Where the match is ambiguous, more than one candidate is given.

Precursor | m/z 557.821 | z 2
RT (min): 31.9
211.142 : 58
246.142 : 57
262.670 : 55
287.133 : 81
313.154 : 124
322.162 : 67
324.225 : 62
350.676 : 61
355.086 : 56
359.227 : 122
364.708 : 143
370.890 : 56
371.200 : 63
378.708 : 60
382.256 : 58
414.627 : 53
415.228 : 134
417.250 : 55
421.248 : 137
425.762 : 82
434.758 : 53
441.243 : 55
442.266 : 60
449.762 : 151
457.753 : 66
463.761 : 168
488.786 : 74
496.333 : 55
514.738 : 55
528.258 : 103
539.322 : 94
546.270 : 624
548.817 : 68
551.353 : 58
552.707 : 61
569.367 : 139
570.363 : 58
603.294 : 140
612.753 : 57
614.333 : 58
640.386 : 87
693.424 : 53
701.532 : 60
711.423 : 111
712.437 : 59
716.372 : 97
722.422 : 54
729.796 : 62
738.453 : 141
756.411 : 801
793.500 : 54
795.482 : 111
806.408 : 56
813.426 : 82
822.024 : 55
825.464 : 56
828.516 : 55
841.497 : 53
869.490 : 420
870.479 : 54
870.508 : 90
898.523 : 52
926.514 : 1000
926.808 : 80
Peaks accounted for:
246.142 → y3 +GLG
359.227 → y4 +I
569.367 → y6 +PL
828.516 → y8 +KM
287.133 → b3 +TGQ
415.228 → b4 +K
546.270 → b5 +M
322.162 → b6^2 +P
756.411 → b7 +L
378.708 → b7^2
869.490 → b8 +I
926.514 → b9 +G
463.761 → b9^2
528.258 → b5-H2O
313.154 → b6-H2O^2
841.497 → a8
898.523 → a9
548.817 → precursor-H2O^2
211.142 → internal-PL
Best candidate: TGQKMPLIGLG
Match confidence: 99%
Chemical formula: C49H87N13O14S
Monoisotopic mass: 1113.6216 Da
Bonds covered: 7 of 10
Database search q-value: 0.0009
Order not shown by the fragments: T1-Q3, L10-G11

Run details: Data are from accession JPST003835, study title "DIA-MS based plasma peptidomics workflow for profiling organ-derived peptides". The sample under study is from Mus musculus. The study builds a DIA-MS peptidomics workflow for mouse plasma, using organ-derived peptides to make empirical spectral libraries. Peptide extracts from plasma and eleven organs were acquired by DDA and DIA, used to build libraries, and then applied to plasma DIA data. Digestion enzyme: none used. The peptides were measured on timsTOF HT.